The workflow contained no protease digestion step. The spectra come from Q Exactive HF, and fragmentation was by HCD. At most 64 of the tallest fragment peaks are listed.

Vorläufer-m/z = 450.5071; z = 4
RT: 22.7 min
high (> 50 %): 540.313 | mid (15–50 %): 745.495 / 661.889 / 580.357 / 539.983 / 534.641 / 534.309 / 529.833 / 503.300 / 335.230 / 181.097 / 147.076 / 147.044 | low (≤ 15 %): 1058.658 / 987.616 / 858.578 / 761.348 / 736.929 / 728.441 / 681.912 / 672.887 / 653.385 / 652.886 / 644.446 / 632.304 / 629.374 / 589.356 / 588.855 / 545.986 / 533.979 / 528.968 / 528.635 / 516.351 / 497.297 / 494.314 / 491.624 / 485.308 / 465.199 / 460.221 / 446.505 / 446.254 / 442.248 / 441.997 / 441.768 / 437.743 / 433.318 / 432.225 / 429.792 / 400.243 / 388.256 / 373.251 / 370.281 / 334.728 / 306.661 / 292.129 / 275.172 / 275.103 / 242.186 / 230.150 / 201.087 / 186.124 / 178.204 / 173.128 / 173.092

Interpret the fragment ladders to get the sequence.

Neutral mass 1797.999 Da (precursor m/z 450.5071, 4+).

y series, read from the C-terminus, starting from water plus a proton (19.018):
y1 147.076: +128.058 = Q
y2 275.172: +128.096 = K
y3 388.256: +113.084 = L/I
y4 516.351: +128.095 = K
y5 644.446: +128.095 = K
y6 745.495: +101.049 = T
y7 858.578: +113.083 = L/I
y8 987.616: +129.038 = E
y9 1058.658: +71.042 = A
The last y ion falls 740.35 short of MH+, which corresponds to a gap (residues unknown)

These singly charged ions give only part of the sequence: [740.35 Da]AELTKKLKQ. L = Leu or Ile.

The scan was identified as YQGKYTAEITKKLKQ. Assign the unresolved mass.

740.35: YQGKYT, 740.349 by calculation
Calculated mass 1797.999 Da; observed 1797.999 Da.

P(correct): 99%
Peak annotations: 147.08 -> y1, 173.09 -> int TA, 186.12 -> int GK, 201.09 -> int AE, 230.15 -> int TK, 242.19 -> int KL, 275.10 -> b2-NH3, 275.17 -> y2, 292.13 -> b2, 370.28 -> int KKL, 373.25 -> y6++, 388.26 -> y3, 429.79 -> y7++, 446.25 -> parent-NH3++++, 446.51 -> parent-NH3++++ 13C, 460.22 -> b4-NH3, 465.20 -> int YTAE, 485.31 -> y8-H2O++, 494.31 -> y8++, 503.30 -> y13+++, 516.35 -> y4, 529.83 -> y9++, 545.99 -> y14+++, 580.36 -> y10++, 644.45 -> y5, 652.89 -> y11-H2O++, 653.39 -> y11-H2O++ 13C, 661.89 -> y11++, 745.50 -> y6, 858.58 -> y7, 987.62 -> y8, 1058.66 -> y9